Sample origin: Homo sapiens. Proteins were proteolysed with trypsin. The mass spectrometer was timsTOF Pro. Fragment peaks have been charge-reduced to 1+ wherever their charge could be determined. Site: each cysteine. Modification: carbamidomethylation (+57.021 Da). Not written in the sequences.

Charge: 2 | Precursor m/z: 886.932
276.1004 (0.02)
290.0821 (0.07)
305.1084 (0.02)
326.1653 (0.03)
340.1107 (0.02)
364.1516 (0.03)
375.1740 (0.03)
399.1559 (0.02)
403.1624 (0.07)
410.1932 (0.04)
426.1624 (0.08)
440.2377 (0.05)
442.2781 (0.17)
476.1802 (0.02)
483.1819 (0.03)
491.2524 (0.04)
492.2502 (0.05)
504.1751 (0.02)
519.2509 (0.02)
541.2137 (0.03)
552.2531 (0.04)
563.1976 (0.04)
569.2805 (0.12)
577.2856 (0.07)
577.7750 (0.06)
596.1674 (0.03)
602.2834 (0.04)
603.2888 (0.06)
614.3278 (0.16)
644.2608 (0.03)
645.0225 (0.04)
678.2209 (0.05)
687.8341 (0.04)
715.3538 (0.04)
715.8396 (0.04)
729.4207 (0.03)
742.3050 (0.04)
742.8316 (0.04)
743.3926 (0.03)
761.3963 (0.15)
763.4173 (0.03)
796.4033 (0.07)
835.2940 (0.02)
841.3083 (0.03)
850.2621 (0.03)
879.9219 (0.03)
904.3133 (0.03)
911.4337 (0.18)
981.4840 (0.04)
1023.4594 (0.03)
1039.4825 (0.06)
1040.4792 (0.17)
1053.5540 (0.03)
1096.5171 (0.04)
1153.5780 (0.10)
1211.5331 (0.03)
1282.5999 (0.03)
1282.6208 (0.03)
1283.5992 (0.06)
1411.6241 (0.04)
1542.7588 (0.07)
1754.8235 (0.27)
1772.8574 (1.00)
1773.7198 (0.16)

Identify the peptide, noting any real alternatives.
ETIFELEDQVEQHR (90%)

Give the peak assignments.
y3 +QHR 440.2377, y4 +E 569.2805, y6 +QV 796.4033, y7 +D 911.4337, y8 +E 1040.4792, y9²⁺ +L 577.2856, y10 +E 1282.5999, y12 +IF 1542.7588, b4 491.2524, y4-NH3 552.2531, y8-NH3 1023.4594, b5-H2O 602.2834, p 1772.8574

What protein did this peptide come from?
Cytospin-B (SPECC1, Q5M775), residues 663 to 676.

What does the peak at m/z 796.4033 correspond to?
What appears at m/z 796.4033 is y6, namely the last 6 residues (QVEQHR), charge 1+.

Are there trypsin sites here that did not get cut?
There are none.